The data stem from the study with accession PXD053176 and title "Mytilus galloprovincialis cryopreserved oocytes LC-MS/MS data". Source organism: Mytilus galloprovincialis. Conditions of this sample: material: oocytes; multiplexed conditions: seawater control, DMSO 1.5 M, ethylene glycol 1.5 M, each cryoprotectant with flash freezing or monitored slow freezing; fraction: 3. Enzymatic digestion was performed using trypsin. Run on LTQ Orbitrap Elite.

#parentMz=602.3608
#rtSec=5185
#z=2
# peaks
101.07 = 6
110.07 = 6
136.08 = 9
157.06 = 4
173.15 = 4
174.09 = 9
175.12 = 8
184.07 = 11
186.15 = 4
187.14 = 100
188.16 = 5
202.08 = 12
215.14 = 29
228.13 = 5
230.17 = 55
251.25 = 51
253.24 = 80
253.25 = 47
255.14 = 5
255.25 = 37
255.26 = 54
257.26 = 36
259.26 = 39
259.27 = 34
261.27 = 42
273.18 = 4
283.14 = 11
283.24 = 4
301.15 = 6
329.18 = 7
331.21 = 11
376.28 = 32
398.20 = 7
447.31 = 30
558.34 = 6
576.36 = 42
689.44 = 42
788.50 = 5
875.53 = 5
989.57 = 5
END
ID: TINSVIEAK(tmt) (prob. 0.99)
Elemental formula: C50[13C]4H95N12[15N]O17; Theoretical neutral mass: 1202.7073 Da; Error: -0.2 ppm; Share of listed intensity explained: 41%; Cleavages seen: 7 of 8; Protein match: Vitellogenin domain-containing protein (MGAL_10B060088, A0A8B6F476); Taxon: Mytilus galloprovincialis; Neutral mass: 1202.707 Da; Order taken from the database: T1-I2
Fragment matches: [(187.14, "a2"), (230.17, "intact tag"), (576.36, "y3"), (689.44, "y4"), (376.28, "y1"), (447.31, "y2"), (215.14, "b2"), (283.14, "int(NSV-H2O)"), (398.20, "b4-H2O"), (329.18, "b3"), (301.15, "int(NSV)"), (558.34, "y3-H2O"), (788.50, "y5")]